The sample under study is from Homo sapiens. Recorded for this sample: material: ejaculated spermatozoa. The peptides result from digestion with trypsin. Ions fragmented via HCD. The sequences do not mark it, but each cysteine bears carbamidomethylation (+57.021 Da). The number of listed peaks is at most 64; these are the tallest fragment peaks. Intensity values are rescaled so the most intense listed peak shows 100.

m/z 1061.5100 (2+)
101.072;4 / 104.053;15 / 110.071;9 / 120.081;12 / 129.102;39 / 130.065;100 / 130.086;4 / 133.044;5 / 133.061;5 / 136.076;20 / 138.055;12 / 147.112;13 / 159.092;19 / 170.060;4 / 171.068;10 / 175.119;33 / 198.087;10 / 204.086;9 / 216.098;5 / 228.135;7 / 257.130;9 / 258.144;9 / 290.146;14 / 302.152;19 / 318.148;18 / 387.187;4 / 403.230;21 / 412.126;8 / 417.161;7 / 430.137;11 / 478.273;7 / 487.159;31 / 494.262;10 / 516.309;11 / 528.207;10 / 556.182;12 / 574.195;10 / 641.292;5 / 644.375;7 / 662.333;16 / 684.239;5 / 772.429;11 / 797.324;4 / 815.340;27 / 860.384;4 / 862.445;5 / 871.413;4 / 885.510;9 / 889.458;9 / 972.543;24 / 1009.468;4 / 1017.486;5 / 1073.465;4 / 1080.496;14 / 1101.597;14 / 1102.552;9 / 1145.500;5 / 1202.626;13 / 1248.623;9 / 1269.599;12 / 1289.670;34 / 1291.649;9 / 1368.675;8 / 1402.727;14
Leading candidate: CASQ[+0.9840]GSQLSTESLQQLLDR
Match confidence: 0.65
Other contenders: CASQGSQ[+0.9840]LSTESLQQLLDR [0.30]
Species: Homo sapiens
Observed mass: 2121.005 Da
Explained peaks (first sequence): 101.072 imm. Q | 133.044 a1 | 175.119 y1 | 290.146 y2 | 403.230 y3 | 430.137 b4-H2O | 487.159 b5-H2O | 516.309 y4 | 574.195 b6-H2O | 644.375 y5 | 772.429 y6 | 815.340 b8-H2O | 885.510 y7 | 972.543 y8 | 1101.597 y9 | 1202.626 y10 | 1289.670 y11 | 1402.727 y12